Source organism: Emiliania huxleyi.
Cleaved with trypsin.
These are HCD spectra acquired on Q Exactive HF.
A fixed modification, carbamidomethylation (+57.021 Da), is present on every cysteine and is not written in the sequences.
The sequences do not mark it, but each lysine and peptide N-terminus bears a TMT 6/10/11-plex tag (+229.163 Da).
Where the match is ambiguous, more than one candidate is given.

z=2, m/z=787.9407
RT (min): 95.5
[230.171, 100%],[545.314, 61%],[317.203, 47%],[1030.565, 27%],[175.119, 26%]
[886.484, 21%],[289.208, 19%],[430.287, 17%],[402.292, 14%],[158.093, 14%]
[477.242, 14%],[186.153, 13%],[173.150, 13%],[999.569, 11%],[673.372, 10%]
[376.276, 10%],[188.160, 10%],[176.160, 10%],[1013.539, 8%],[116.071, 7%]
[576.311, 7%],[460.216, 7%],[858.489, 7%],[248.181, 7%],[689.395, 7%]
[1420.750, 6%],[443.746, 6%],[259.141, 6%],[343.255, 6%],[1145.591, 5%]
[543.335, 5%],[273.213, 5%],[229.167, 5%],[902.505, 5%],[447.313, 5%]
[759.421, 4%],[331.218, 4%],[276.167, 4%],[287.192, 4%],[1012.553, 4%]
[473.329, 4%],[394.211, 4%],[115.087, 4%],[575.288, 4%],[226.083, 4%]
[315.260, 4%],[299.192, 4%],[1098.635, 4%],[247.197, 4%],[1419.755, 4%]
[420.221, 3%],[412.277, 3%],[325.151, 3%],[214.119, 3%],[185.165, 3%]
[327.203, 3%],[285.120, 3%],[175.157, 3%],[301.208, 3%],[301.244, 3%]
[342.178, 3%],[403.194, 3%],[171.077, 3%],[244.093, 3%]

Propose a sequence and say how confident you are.
#1 SIDQNVLVGGSTR | 99%

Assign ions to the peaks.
[(158.093, "y1-NH3"), (175.119, "y1"), (214.119, "int. NV"), (230.171, "intact tag"), (244.093, "int. DQ"), (259.141, "y2-NH3"), (276.167, "y2"), (289.208, "a1"), (317.203, "b1"), (327.203, "int. NVL"), (342.178, "int. QNV"), (402.292, "a2"), (403.194, "y4-NH3"), (412.277, "b2-H2O"), (420.221, "y4"), (430.287, "b2"), (460.216, "y5-NH3"), (477.242, "y5"), (545.314, "b3"), (576.311, "y6"), (673.372, "b4"), (689.395, "y7"), (858.489, "a6"), (886.484, "b6"), (902.505, "y9"), (999.569, "b7"), (1012.553, "y10-H2O"), (1013.539, "y10-NH3"), (1030.565, "y10"), (1098.635, "b8"), (1145.591, "y11")]

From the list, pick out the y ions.
y1, y2, y4, y5, y6, y7, y9, y10 and y11.

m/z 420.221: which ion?
That peak, m/z 420.221, is y4: the last 4 residues (GSTR), charge 1+.